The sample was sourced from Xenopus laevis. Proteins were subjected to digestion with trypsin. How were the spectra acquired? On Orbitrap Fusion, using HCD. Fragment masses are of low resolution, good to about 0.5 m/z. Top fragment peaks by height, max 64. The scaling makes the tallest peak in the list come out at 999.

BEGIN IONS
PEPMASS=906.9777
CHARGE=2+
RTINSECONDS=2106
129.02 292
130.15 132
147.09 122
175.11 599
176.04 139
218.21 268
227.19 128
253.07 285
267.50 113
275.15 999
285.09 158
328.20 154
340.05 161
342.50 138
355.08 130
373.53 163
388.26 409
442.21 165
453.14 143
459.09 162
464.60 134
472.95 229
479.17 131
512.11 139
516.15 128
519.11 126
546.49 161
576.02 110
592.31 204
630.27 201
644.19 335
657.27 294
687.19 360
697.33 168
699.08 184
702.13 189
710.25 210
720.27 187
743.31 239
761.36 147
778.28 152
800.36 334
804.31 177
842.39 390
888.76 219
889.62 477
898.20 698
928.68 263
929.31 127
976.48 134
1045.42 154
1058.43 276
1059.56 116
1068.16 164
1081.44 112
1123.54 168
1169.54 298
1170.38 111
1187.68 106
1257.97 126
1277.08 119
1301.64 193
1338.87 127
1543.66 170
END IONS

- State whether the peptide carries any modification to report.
  Negative.

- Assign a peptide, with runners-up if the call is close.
  IRLENEEEGVPSTAIR
Confidence: 0.99
Competing matches: nothing close

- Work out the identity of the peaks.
  y1	175.11
b2-NH3	253.07
a3	355.08
y4-H2O	442.21
b4	512.11
y6	644.19
y7	743.31
y8	800.36
prec-H2O²⁺	898.20
y9	929.31
y10	1058.43
y10+i	1059.56
b10	1169.54
b10+i	1170.38
y11	1187.68
y12	1301.64
y14	1543.66